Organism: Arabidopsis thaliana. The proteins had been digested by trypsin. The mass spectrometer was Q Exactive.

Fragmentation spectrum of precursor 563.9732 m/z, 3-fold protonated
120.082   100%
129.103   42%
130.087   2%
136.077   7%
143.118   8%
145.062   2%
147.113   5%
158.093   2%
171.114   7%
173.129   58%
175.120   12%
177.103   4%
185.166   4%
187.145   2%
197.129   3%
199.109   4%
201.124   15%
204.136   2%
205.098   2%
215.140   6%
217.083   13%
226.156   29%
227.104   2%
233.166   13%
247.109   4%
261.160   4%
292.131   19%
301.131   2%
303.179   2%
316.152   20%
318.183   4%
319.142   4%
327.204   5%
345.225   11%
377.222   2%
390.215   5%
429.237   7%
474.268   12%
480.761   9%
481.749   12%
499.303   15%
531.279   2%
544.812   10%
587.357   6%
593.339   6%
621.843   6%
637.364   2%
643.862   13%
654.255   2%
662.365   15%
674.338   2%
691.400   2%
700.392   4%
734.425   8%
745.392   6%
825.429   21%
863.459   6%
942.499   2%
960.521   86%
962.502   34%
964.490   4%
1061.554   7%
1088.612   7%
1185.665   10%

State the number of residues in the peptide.
Peptide length = 15 residues.

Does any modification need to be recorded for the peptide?
None.

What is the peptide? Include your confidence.
SLSEVLVHYYPVAGR
Posterior probability: 99%

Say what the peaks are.
175.120 y1 +R | 303.179 y3 +AG | 499.303 y5 +PV | 662.365 y6 +Y | 825.429 y7 +Y | 962.502 y8 +H | 481.749 y8++ | 1061.554 y9 +V | 531.279 y9++ | 637.364 y11++ +VL | 745.392 y13++ +SE | 201.124 b2 +SL | 158.093 y1-NH3 | 173.129 a2 | 316.152 SEV internal | 429.237 LSEV internal | 136.077 Imm-Y

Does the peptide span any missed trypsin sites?
No missed sites.

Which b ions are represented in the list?
b2.

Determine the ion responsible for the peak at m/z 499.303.
Assignment for m/z 499.303: y5, i.e. the last 5 residues (PVAGR), charge 1+.